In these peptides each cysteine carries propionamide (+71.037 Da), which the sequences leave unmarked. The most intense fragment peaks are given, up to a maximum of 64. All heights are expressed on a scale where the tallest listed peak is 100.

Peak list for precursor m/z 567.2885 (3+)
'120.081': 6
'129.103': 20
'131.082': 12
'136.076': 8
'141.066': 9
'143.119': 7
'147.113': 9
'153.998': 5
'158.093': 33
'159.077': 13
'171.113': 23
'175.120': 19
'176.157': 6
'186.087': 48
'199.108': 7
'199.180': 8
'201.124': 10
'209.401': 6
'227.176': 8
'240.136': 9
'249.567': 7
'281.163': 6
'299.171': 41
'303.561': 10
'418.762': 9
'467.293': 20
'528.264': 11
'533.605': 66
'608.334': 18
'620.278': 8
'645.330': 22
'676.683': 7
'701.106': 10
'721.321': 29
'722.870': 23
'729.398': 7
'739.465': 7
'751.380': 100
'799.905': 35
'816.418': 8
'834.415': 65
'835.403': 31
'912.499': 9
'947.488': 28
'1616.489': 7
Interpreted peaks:
120.081,F immonium
158.093,y1-17
171.113,a2
175.120,y1
199.108,b2
528.264,b10^2
533.605,y14^3
608.334,y10^2
645.330,y5
722.870,y12^2
751.380,y13^2
799.905,y14^2
912.499,y8
Call: TPGNDRFPGLNENLR
Probability: 0.99
Lower-ranked matches: none found
PTMs: none; Chemical formula: C72H114N24O24; Error: -0.1 ppm; Share of listed intensity explained: 44%; Bond coverage: 7 of 14; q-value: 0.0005; Taxon: Bos taurus; Observed mass: 1698.844 Da

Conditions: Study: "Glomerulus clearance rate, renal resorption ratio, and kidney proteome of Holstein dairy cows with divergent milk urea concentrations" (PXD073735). Sample: Bos taurus. Conditions of this sample: strain: German Holstein; material: kidney cortex and medulla; medium: total mixed ration, 15% crude protein. The protein sample was treated with trypsin for digestion. These spectra were measured on Q Exactive HF.